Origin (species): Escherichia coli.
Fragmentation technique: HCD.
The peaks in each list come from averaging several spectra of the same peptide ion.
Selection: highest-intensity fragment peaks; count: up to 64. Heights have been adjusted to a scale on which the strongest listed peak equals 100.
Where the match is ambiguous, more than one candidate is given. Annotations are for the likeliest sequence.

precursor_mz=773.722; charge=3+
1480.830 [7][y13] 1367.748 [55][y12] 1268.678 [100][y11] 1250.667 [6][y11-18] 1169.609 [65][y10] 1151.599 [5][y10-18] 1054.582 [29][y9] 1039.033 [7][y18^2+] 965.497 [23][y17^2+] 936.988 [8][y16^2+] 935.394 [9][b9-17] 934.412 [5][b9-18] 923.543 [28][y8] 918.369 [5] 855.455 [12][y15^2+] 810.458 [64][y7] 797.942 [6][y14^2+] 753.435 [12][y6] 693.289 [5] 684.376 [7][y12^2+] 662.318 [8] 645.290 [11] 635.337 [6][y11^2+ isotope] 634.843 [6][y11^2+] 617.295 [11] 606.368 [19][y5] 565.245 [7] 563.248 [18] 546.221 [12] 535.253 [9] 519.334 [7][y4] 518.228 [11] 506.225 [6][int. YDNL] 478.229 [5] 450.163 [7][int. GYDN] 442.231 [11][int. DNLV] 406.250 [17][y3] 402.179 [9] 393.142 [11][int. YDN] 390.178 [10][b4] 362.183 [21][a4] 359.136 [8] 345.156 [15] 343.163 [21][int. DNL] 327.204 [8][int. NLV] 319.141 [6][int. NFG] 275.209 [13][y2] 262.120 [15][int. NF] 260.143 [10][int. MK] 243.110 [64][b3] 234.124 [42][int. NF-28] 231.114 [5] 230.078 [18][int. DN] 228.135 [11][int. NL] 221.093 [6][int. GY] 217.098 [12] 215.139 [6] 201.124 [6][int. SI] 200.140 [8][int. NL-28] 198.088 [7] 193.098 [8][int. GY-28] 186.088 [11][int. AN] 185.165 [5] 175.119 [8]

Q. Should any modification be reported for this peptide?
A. The answer is no.

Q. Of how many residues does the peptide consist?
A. Residue count: 21.

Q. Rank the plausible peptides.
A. GANFGYDNLVVDMLGFSIMKK
Estimated confidence: 0.99

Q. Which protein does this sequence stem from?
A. 2-dehydro-3-deoxyphosphooctonate aldolase (kdsA, P0A715), residues 169 to 189.

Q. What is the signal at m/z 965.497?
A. The identity of the m/z 965.497 peak is y17^2+: the last 17 residues (GYDNLVVDMLGFSIMKK), charge 2+.

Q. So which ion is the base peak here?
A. The ion observed at m/z 1268.678 is y11. It represents the last 11 residues (VDMLGFSIMKK), charge 1+.

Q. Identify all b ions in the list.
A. b3 and b4.